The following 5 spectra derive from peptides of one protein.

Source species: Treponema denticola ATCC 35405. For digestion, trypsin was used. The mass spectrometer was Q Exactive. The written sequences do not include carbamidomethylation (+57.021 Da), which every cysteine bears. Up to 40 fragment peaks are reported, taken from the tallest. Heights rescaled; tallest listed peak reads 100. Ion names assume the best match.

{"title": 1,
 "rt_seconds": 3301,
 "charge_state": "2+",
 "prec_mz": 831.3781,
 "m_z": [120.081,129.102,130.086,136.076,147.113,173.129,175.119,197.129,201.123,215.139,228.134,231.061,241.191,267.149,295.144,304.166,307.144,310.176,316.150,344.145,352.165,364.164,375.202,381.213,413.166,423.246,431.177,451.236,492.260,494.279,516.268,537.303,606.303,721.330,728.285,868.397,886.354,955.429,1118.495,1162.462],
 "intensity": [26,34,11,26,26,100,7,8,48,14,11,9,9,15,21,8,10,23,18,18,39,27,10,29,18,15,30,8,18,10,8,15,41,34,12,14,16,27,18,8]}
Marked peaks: {"120.081": "imm F", "129.102": "y1-18", "130.086": "y1-17", "136.076": "imm Y", "147.113": "y1", "173.129": "a2", "201.123": "b2", "231.061": "internal-DD", "307.144": "y2", "316.150": "b3", "344.145": "internal-IDD", "364.164": "y3", "413.166": "b4-18", "431.177": "b4", "492.260": "y4", "606.303": "y5", "721.330": "y6", "868.397": "y7", "955.429": "y8", "1118.495": "y9"}
What it could be: {"SIDDLYSFDNKGCK": "99%"}

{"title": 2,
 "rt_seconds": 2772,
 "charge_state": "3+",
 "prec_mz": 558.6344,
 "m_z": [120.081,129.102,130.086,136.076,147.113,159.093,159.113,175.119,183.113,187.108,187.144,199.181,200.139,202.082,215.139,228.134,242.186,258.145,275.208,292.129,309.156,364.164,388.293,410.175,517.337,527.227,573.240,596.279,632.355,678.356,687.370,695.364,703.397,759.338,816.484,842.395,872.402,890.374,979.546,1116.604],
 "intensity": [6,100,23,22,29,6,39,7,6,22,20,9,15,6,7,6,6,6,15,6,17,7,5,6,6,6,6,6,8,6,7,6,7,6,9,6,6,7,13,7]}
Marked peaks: {"129.102": "y1-18", "130.086": "y1-17", "136.076": "imm Y", "147.113": "y1", "159.113": "a2", "187.108": "b2", "202.082": "internal-SN", "242.186": "internal-LK", "275.208": "y2", "388.293": "y3", "410.175": "internal-SNAH", "517.337": "y4", "632.355": "y5", "703.397": "y6", "816.484": "y7", "979.546": "y8", "1116.604": "y9"}
What it could be: {"VSVSNAHYLADELKK": "99%"}

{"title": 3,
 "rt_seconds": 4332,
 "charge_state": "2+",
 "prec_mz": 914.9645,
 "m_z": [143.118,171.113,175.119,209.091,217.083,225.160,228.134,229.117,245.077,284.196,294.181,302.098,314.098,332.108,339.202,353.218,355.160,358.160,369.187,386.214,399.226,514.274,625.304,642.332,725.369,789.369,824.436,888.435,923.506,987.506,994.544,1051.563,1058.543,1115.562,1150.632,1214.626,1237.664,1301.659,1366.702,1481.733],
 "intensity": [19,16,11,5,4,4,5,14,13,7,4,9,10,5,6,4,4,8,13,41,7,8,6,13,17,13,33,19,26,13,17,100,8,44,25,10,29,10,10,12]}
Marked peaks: {"143.118": "a2", "171.113": "b2", "175.119": "y1", "217.083": "internal-ES", "228.134": "internal-VGA", "229.117": "internal-LD", "245.077": "internal-DE", "284.196": "b3", "314.098": "internal-DES-18", "332.108": "internal-DES", "358.160": "internal-LDE", "369.187": "y3-17", "386.214": "y3", "399.226": "b4", "514.274": "y4", "625.304": "y5-17", "642.332": "y5", "725.369": "y6-64", "789.369": "y6", "824.436": "y7-64", "888.435": "y7", "923.506": "y8-64", "987.506": "y8", "994.544": "y9-64", "1051.563": "y10-64", "1058.543": "y9", "1115.562": "y10", "1150.632": "y11-64", "1214.626": "y11", "1237.664": "y12-64", "1301.659": "y12", "1366.702": "y13-64", "1481.733": "y14-64"}
What it could be: {"GLLDESVGAVVM[+15.9949]QQPNR": "99%"}

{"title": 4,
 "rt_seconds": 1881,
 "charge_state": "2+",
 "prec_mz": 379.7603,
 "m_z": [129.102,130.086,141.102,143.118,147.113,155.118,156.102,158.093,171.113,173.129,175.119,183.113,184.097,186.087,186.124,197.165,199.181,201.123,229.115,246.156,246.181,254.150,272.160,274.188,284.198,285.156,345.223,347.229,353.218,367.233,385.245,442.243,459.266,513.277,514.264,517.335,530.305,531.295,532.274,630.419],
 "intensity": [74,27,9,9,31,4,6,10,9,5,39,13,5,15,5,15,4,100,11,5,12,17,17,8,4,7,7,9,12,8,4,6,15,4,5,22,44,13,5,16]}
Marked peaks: {"129.102": "y1-18", "130.086": "y1-17", "147.113": "y1", "246.181": "y2", "347.229": "y3", "517.335": "y5", "630.419": "y6"}
What it could be: {"KIGLTVK": "99%"}

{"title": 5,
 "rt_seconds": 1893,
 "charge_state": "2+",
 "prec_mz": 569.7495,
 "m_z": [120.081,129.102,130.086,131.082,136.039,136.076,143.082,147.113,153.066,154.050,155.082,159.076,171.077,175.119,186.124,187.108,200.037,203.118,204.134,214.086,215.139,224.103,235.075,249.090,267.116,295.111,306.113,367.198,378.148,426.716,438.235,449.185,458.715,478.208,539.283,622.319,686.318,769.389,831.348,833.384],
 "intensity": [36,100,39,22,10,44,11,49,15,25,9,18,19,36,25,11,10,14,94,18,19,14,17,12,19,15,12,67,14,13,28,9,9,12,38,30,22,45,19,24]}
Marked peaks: {"120.081": "imm F", "129.102": "y1-18", "130.086": "y1-17", "131.082": "a2", "136.076": "imm Y", "147.113": "y1", "159.076": "b2", "186.124": "y2-18", "187.108": "y2-17", "204.134": "y2", "235.075": "internal-SM[+15.9949]", "249.090": "internal-M[+15.9949]T", "267.116": "internal-M[+15.9949]F-28", "295.111": "internal-M[+15.9949]F", "306.113": "b3", "367.198": "y3", "438.235": "y4", "539.283": "y5", "622.319": "y6-64", "686.318": "y6", "769.389": "y7-64", "833.384": "y7"}
What it could be: {"ASM[+15.9949]FM[+15.9949]TAYGK": "99%"}

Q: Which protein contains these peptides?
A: Glycine cleavage system P protein, subunit 1 (gcvP1, Q73M84).

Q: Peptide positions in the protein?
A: SIDDLYSFDNKGCK (23-36), GLLDESVGAVVMQQPNR (193-209), ASMFMTAYGK (332-341), VSVSNAHYLADELKK (350-364), KIGLTVK (364-370).

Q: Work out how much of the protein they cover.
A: The protein has 434 residues and they cover 62 of them (14%).